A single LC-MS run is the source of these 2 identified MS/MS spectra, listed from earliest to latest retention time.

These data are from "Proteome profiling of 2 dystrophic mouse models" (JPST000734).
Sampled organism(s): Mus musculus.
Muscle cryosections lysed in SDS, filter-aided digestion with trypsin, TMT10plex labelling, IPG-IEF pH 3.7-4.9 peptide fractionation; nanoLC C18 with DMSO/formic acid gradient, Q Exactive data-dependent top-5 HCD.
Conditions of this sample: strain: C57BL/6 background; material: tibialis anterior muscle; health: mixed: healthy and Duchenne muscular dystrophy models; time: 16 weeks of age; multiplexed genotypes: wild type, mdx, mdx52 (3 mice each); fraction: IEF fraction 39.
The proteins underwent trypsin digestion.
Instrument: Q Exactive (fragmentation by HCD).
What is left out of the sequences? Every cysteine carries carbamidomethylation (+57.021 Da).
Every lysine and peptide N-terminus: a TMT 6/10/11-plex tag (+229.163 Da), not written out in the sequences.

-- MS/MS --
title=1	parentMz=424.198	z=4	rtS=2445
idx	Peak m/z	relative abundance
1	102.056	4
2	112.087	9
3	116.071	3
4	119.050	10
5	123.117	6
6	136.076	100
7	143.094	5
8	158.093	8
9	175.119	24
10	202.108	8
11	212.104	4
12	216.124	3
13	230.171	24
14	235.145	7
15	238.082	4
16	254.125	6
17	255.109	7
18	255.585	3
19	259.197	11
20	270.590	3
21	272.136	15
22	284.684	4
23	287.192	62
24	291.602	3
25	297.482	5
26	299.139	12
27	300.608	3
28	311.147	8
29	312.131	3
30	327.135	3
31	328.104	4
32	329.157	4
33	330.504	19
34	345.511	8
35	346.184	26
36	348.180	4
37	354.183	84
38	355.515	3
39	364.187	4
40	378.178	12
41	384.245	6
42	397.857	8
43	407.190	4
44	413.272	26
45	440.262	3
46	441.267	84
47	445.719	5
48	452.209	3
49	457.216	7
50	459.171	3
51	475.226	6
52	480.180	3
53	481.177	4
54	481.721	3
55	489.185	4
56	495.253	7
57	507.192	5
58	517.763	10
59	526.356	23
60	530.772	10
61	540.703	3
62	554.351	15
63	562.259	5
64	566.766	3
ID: GPGLYYVDSEGNR and a calcium ion in place of two protons (+37.947 Da), position not fixed by the fragments - highly likely
Explained peaks: 136.076 immonium Y; 441.267 b3; 287.192 b1; 346.184 y3; 413.272 a3; 230.171 whole tag; 175.119 y1; 526.356 a4; 272.136 y2-NH3; 554.351 b4; 299.139 int(YY-CO); 259.197 a1; 112.087 immonium R-NH3; 158.093 y1-NH3; 457.216 y4-H2O; 384.245 b2; 475.226 y4; 562.259 y5; 102.056 immonium E; 329.157 y3-NH3; 489.185 y8^2; 480.180 y8-H2O^2; 327.135 int(YY)

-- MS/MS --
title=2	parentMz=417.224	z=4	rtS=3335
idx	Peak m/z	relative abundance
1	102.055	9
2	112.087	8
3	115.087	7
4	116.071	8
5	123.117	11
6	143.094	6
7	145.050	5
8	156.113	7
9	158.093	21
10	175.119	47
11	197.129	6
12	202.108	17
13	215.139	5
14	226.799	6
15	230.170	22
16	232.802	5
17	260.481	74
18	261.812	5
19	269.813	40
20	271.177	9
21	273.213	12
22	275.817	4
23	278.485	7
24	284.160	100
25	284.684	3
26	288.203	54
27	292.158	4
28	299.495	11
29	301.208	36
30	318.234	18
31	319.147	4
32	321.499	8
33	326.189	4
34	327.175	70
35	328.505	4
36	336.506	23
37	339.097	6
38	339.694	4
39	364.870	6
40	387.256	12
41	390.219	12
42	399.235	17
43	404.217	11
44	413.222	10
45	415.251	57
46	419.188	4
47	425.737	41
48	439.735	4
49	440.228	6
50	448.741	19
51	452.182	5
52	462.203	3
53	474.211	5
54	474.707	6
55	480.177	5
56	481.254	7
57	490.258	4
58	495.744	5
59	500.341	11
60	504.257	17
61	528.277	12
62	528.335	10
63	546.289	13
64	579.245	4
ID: ANLLQAEIEELR + a calcium ion in place of two protons (+37.947 Da) (site open) - highly likely
Explained peaks: 415.251 b2; 288.203 y2; 175.119 y1; 301.208 b1; 230.170 whole tag; 158.093 y1-NH3; 399.235 y3-H2O; 546.289 y4; 387.256 a2; 528.277 y4-H2O; 273.213 a1; 500.341 a3; 528.335 b3; 102.055 immonium E; 271.177 y2-NH3; 112.087 immonium R-NH3; 480.177 int(LQAE[+37.9469])